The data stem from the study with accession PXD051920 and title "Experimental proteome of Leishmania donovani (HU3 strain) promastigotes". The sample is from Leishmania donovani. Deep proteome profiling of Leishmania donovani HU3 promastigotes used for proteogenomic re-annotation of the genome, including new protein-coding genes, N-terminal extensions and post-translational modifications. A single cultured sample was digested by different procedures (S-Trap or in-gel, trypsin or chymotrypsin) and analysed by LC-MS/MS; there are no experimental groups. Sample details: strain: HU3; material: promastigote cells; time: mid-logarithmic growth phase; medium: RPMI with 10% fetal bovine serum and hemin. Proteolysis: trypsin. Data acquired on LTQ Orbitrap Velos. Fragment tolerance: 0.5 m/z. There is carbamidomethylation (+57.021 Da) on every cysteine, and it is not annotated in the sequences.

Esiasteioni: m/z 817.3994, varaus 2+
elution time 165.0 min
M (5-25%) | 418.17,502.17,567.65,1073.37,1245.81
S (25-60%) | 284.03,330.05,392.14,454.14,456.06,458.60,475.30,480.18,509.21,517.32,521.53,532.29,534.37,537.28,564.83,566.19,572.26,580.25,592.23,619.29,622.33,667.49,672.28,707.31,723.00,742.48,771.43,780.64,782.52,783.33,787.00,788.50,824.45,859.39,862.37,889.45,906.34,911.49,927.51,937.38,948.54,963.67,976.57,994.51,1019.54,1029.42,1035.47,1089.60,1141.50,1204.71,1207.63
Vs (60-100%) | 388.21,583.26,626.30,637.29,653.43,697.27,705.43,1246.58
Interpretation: [Acetyl]-SEAFYGLTTFSPSGK
Reliability: 99%
Close rivals: none found
Formula: C75H108N16O25
Calculated monoisotopic mass: 1632.7672 Da
Share of listed intensity explained: 24%
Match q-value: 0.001
Neutral mass: 1632.784 Da
Order taken from the database: S1-A3, F4-Y5, P12-K15
Assigned peaks: 1246.58: b11; 697.27: b6; 388.21: y4; 911.49: b8; 622.33: y6; 475.30: y5; 1141.50: b10-H2O; 824.45: y8; 937.38: y9; 994.51: y10; 330.05: b3; 976.57: y10-H2O